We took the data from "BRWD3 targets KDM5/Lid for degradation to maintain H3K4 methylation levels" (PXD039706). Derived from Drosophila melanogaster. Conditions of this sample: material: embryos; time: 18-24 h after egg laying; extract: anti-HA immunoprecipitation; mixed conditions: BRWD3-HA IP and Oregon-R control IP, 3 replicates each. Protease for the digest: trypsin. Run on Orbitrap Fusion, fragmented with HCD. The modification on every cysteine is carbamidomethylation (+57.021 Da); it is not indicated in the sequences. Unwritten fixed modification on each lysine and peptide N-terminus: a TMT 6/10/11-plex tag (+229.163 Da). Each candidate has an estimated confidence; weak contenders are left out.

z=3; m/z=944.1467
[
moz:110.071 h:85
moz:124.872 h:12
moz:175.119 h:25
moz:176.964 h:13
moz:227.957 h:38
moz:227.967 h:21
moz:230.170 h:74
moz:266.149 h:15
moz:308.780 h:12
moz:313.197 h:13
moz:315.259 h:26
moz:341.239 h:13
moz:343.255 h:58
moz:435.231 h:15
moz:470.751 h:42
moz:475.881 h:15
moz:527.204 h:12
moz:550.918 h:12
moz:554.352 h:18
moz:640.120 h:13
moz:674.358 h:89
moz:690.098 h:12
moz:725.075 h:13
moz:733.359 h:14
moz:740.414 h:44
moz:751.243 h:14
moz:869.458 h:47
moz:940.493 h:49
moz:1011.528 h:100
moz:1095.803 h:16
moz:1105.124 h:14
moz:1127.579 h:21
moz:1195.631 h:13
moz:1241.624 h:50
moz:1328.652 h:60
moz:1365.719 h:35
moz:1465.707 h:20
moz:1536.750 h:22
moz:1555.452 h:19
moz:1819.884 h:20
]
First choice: LPNADEAAPSVAHSGGPIQDGTNLNR, firm, 99%
Modified residues: only the fixed ones
Calculated monoisotopic mass: 2829.4208 Da
Mass error: -0.9 ppm
Cleavages seen: 13 of 25
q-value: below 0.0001
Observed mass: 2829.418 Da
Order taken from the database: P2-N3, A4-D5, P9-V11, P17-D20, G21-N25
Fragment ions:
imm(H)	110.071
y1	175.119
tag ion	230.170
a1	315.259
b1	343.255
b3	554.352
y6	674.358
y14 2+	733.359
b5	740.414
b6	869.458
b7	940.493
b8	1011.528
y10	1127.579
y12	1241.624
y13	1328.652
b12	1365.719
y14	1465.707
y15	1536.750